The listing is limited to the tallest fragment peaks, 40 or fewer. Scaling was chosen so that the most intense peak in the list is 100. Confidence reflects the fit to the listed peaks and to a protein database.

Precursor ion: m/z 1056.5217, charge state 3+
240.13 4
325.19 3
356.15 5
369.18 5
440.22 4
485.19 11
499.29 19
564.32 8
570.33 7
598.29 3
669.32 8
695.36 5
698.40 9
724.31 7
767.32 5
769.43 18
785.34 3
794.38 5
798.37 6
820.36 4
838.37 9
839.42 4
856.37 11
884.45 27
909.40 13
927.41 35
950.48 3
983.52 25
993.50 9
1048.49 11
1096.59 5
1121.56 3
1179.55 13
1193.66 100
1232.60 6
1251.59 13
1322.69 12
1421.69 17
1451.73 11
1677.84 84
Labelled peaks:
m/z 240.13: internal-PAA
m/z 325.19: internal-APGV
m/z 356.15: b3
m/z 369.18: internal-EPAA
m/z 440.22: internal-PAAEA
m/z 485.19: internal-PEEE
m/z 499.29: y5
m/z 570.33: y6
m/z 767.32: b8-H2O
m/z 769.43: y9
m/z 785.34: b8
m/z 838.37: b9-H2O
m/z 839.42: y17^2
m/z 856.37: b9
m/z 884.45: y10
m/z 909.40: b10-H2O
m/z 927.41: b10
m/z 950.48: y20-NH3^2
m/z 983.52: y11
m/z 1096.59: y12
m/z 1193.66: y13
m/z 1251.59: b14
m/z 1322.69: y14
m/z 1451.73: y15
m/z 1677.84: y17
Proposed sequence: EEPAAEASAAPGVAPAAPEEEPIVDAGAAPASPK
ID confidence: 90%
Not ruled out: none found
Theoretical neutral mass: 3166.5306 Da
Mass error: +4.0 ppm
Matched intensity: 79%
Bond coverage: 15 of 33
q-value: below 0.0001

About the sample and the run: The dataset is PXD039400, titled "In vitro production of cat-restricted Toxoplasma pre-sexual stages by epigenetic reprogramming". The study's record names Homo sapiens and Toxoplasma gondii RH. Proteins were proteolysed with trypsin. Mass spectrometer: Q Exactive HF.